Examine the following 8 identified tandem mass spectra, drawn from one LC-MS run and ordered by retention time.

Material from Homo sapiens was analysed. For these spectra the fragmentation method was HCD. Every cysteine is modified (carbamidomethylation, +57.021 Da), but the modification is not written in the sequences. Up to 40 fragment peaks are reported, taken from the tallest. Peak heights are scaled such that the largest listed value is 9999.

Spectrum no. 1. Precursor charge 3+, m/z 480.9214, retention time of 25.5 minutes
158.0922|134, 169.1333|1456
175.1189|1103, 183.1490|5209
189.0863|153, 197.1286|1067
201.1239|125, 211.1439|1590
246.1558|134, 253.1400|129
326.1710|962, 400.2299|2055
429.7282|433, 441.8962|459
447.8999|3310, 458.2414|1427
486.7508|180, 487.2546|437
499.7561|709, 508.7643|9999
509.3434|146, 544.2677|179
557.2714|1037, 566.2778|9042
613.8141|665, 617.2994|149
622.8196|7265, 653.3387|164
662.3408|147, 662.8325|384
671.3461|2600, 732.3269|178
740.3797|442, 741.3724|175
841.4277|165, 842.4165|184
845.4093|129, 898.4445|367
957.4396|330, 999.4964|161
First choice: VPLDTGTSNRPGAR
Estimated confidence: 0.99
Other candidates: none
Ion assignments: {"y1-NH3": 158.0922, "a2": 169.1333, "y1": 175.1189, "internal PL-CO": 183.1490, "internal TS": 189.0863, "b2": 197.1286, "internal PL": 211.1439, "y2": 246.1558, "internal PLD": 326.1710, "y4": 400.2299, "y8++": 429.7282, "y13+++": 447.8999, "y9++": 458.2414, "y10-H2O++": 499.7561, "y10++": 508.7643, "y11-H2O++": 557.2714, "y11++": 566.2778, "y12-H2O++": 613.8141, "y12++": 622.8196, "y13-H2O++": 662.3408, "y13-NH3++": 662.8325, "y13++": 671.3461, "y7-NH3": 740.3797, "y8-NH3": 841.4277, "y9-NH3": 898.4445, "y10-NH3": 999.4964}

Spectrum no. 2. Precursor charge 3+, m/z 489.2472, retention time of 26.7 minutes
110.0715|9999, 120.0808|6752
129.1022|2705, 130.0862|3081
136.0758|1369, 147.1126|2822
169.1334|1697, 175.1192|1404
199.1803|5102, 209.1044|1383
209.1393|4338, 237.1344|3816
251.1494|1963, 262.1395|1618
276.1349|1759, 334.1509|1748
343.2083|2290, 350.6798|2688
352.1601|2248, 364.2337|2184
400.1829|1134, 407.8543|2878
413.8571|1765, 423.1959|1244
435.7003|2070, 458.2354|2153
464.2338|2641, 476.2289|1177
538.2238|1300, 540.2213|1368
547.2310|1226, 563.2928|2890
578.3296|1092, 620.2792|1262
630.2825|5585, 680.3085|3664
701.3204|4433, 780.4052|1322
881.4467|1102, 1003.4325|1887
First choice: LLHVDAHTDTTDK
Estimated confidence: 0.99
Other candidates: none
Ion assignments: {"H immonium": 110.0715, "y1-H2O": 129.1022, "y1-NH3": 130.0862, "y1": 147.1126, "a2": 199.1803, "y2": 262.1395, "internal HVD": 352.1601, "b3": 364.2337, "y7-H2O++": 400.1829, "y11+++": 413.8571, "internal HVDA": 423.1959, "y8-H2O++": 435.7003, "y4": 464.2338, "b5": 578.3296, "y11++": 620.2792, "y6": 680.3085, "y9": 1003.4325}

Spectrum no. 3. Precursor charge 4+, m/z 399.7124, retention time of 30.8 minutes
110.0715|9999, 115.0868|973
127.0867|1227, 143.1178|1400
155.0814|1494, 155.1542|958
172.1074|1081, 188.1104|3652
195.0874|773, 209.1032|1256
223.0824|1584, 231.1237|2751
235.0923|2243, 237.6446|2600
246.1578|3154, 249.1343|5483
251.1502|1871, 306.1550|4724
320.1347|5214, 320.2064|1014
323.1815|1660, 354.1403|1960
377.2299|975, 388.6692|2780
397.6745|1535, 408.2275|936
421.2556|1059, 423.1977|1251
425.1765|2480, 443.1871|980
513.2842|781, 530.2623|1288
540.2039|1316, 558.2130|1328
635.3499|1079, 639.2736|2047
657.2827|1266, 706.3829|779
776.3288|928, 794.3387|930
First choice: KHGPVGLLHVDAHTD
Estimated confidence: 0.90
Other candidates: none
Ion assignments: {"H immonium": 110.0715, "internal GP-CO": 127.0867, "internal GP": 155.0814, "internal HG": 195.0874, "internal AH": 209.1032, "y2": 235.0923, "b2-NH3": 249.1343, "b5-H2O++": 251.1502, "b3-NH3": 306.1550, "b3": 323.1815, "y3-H2O": 354.1403, "y7-H2O++": 388.6692, "y7++": 397.6745, "internal GLLH": 421.2556, "internal HVDA": 423.1977, "y4-H2O": 425.1765, "y4": 443.1871, "y10-H2O++": 530.2623, "y5-H2O": 540.2039, "y5": 558.2130, "y6-H2O": 639.2736, "y6": 657.2827, "y7-H2O": 776.3288, "y7": 794.3387}

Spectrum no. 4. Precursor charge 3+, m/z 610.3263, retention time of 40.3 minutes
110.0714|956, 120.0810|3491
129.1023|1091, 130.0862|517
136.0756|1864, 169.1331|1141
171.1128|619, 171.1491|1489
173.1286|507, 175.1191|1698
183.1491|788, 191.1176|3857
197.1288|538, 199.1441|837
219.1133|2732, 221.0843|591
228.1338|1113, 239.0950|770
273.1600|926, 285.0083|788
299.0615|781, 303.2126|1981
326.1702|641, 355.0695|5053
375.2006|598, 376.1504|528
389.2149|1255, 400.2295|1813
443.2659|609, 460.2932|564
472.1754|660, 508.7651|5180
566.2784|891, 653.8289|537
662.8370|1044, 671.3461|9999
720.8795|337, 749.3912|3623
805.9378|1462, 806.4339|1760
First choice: AFIGVPLDTGTSNRPGAR
Estimated confidence: 0.90
Other candidates: none
Ion assignments: {"F immonium": 120.0810, "internal VP-CO": 169.1331, "internal IG": 171.1128, "y1": 175.1191, "a2": 191.1176, "internal VP": 197.1288, "b2": 219.1133, "internal PLD": 326.1702, "b4": 389.2149, "y4": 400.2295, "y10++": 508.7651, "y11++": 566.2784, "y13-NH3++": 662.8370, "y13++": 671.3461, "y14++": 720.8795, "y15++": 749.3912, "y16++": 805.9378, "y16++ M+1": 806.4339}

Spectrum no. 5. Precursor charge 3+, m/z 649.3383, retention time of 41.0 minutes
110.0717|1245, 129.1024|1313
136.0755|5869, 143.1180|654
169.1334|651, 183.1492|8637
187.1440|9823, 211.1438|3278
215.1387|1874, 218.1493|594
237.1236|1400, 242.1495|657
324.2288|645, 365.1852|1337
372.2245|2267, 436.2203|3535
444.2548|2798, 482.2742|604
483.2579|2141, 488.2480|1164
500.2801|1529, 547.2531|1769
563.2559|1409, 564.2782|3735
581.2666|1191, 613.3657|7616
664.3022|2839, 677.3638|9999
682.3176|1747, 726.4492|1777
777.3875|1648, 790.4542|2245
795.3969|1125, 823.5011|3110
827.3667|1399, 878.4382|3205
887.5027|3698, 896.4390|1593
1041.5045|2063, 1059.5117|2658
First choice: TLGGDHTITYPILQAM(ox)AK
Estimated confidence: 0.99
Other candidates: none
Ion assignments: {"H immonium": 110.0717, "y1-H2O": 129.1024, "Y immonium": 136.0755, "internal PI-CO": 183.1492, "a2": 187.1440, "internal PI": 211.1438, "b2": 215.1387, "y2": 218.1493, "internal LQ": 242.1495, "internal PIL": 324.2288, "y3": 365.1852, "y4-CH4SO": 372.2245, "y4": 436.2203, "y8++": 444.2548, "y5-CH4SO": 500.2801, "y5-NH3": 547.2531, "b6-H2O": 563.2559, "y5": 564.2782, "b6": 581.2666, "y6-CH4SO": 613.3657, "b7-H2O": 664.3022, "y6": 677.3638, "b7": 682.3176, "y7-CH4SO": 726.4492, "b8-H2O": 777.3875, "y7": 790.4542, "b8": 795.3969, "y8-CH4SO": 823.5011, "b9-H2O": 878.4382, "y8": 887.5027, "b9": 896.4390, "b10-H2O": 1041.5045, "b10": 1059.5117}

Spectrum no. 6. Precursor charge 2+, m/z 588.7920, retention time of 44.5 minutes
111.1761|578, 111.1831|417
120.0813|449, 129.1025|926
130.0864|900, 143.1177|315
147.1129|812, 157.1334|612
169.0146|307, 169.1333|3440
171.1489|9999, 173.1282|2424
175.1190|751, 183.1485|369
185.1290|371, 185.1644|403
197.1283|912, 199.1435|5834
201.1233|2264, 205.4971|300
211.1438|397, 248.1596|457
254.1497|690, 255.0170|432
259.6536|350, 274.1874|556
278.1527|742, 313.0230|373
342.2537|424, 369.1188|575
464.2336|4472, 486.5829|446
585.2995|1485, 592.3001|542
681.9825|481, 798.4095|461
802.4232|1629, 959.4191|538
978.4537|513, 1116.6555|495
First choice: (ac)-REKEQWMK
Estimated confidence: 0.99
Other candidates: none
Ion assignments: {"y1-H2O": 129.1025, "y1-NH3": 130.0864, "y1": 147.1129, "y2": 278.1527, "y3": 464.2336, "b4": 585.2995, "y4": 592.3001}

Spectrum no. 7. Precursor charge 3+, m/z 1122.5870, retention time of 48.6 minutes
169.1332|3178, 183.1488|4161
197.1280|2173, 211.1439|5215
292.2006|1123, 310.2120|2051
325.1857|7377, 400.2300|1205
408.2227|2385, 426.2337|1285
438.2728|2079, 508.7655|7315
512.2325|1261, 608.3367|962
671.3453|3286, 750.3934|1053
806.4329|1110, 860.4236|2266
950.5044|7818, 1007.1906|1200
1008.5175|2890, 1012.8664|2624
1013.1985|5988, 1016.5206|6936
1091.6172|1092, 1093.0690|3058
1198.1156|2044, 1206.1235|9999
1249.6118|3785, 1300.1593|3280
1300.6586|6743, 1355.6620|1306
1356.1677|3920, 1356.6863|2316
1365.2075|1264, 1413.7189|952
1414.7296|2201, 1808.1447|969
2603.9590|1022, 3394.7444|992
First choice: (ac)-MRLPVQTSPEGLDAAFIGVPLDTGTSNRPGAR
Estimated confidence: 0.90
Other candidates: none
Ion assignments: {"internal PV-CO": 169.1332, "internal LP-CO": 183.1488, "internal PV": 197.1280, "internal LP": 211.1439, "internal LPV": 310.2120, "internal PVQ": 325.1857, "y4": 400.2300, "internal PVQT": 426.2337, "internal LPVQ": 438.2728, "y10++": 508.7655, "internal PEGLD": 512.2325, "y13++": 671.3453, "b6-NH3": 750.3934, "y19++": 950.5044, "y30+++": 1012.8664, "y30+++ M+1": 1013.1985, "y10": 1016.5206, "y22++": 1093.0690, "y24++": 1206.1235, "y26++": 1300.1593, "y26++ M+1": 1300.6586, "y27-NH3++": 1355.6620, "y27-NH3++ M+1": 1356.1677, "y28++": 1413.7189}

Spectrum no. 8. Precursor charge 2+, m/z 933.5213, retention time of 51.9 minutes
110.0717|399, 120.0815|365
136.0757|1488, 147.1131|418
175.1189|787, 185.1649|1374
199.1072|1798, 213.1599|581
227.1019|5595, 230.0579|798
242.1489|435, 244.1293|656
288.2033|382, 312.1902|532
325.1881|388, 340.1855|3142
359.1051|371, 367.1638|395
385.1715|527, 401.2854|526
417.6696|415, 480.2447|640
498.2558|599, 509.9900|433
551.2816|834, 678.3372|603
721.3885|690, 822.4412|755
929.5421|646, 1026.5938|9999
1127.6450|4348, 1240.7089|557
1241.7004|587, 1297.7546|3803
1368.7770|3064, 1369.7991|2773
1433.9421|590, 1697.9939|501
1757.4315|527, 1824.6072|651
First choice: GTPEIAGLTPSQALEIIR
Estimated confidence: 0.99
Other candidates: none
Ion assignments: {"y1": 175.1189, "internal TP": 199.1072, "internal PE": 227.1019, "internal IAG": 242.1489, "y2": 288.2033, "internal LTP": 312.1902, "internal PEI": 340.1855, "b4-H2O": 367.1638, "b4": 385.1715, "y3": 401.2854, "b5-H2O": 480.2447, "b5": 498.2558, "b6-H2O": 551.2816, "b8-H2O": 721.3885, "b9-H2O": 822.4412, "y8": 929.5421, "y9": 1026.5938, "y10": 1127.6450, "y12": 1297.7546, "y13": 1368.7770}